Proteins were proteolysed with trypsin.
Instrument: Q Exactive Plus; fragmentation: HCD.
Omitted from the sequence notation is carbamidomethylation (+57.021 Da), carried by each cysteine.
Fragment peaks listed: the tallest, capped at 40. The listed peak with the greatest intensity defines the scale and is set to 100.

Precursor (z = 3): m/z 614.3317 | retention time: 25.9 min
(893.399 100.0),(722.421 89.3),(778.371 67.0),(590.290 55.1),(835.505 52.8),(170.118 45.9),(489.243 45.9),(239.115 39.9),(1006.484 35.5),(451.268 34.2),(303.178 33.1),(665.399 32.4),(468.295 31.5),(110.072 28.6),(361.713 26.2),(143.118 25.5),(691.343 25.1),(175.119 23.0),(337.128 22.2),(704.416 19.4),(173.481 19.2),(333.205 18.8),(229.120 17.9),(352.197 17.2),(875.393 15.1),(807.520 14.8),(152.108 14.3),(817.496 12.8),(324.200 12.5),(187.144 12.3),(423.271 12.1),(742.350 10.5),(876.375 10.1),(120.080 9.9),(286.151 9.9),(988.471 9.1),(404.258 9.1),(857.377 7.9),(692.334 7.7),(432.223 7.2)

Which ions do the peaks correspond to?
imm H 110.072, y1 175.119, int ID 229.120, b2 239.115, y2-NH3 286.151, y2 303.178, a3 324.200, b5²⁺ 333.205, b3 352.197, b6²⁺ 361.713, a4 423.271, y3 432.223, b4 451.268, y4 489.243, y5 590.290, b5 665.399, y6 691.343, b6-H2O 704.416, b6 722.421, y7 778.371, b7-H2O 817.496, b7 835.505, y8-H2O 875.393, y8-NH3 876.375, y8 893.399, y9-H2O 988.471, y9 1006.484

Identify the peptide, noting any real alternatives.
  HTLVK[hydroxyisobutyryl]GIIDSTTGEQR | 0.90

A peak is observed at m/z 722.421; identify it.
Peak at m/z 722.421, assigned b6: the first 6 residues (HTLVKG), charge 1+.

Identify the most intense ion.
m/z 893.399: y8, the last 8 residues (DSTTGEQR), charge 1+.

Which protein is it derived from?
Calcium-transporting ATPase (Atp2b3, Q0VF55), residues 771 to 786.

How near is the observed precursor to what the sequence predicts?
The calculated m/z equals 614.3303; accordingly, the error equals +2.3 ppm.